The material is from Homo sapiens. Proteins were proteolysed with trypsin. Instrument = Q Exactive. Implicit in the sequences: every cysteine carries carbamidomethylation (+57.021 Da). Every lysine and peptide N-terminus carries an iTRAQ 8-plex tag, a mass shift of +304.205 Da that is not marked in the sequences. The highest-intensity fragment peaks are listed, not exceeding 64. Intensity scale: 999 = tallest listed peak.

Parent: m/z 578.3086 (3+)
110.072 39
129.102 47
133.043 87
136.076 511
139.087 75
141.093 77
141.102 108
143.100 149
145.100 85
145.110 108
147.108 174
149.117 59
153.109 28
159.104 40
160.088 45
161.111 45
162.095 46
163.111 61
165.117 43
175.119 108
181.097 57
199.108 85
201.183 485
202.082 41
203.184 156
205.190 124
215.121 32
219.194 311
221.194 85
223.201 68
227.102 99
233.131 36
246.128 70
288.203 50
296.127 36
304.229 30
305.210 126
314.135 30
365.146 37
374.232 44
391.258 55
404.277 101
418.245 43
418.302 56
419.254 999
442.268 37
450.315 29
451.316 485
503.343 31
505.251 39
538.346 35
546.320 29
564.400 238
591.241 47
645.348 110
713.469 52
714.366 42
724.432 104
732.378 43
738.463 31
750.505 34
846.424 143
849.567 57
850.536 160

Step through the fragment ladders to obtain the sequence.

Neutral mass 1731.904 Da (precursor m/z 578.3086, 3+).

y series, C-terminal end first, starting from the mass of water plus a proton (19.018):
y1 451.316: +432.298 = K(+304.21)
y2 564.400: +113.084 = L/I
y3 724.432: +160.032 = C(+57.02)
MH+ - last y ion: 1008.48 = a stretch that the mass alone does not identify

Beginning at a proton (1.007), read the b ions from the N-terminus:
b1 419.254: +418.247 = N with the terminal +304.21
b3 645.348: +226.094 = possibly E + P
b4 732.378: +87.030 = S
b5 846.424: +114.046 = N

Between the cleavages of b 846.424 and y 724.432, by the precursor mass: 163.06 = Y

Result: N(226.094 Da)SNYCLK, incomplete where a mass is shown. Any L could be I.

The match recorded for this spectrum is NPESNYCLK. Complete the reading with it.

- PE: calculated 226.095, observed 226.094
Its calculated mass is 1731.908 Da, and the precursor gives 1731.904.

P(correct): 99%
Marked peaks:
y1: 451.316
y2: 564.400
y3: 724.432
b1: 419.254
b3: 645.348
b4: 732.378
b5: 846.424
b4-H2O: 714.366
a1: 391.258
PES internal: 314.135
SNY internal: 365.146
PESNY internal: 591.241
C(cam) immonium: 133.043
Y immonium: 136.076
whole tag: 305.210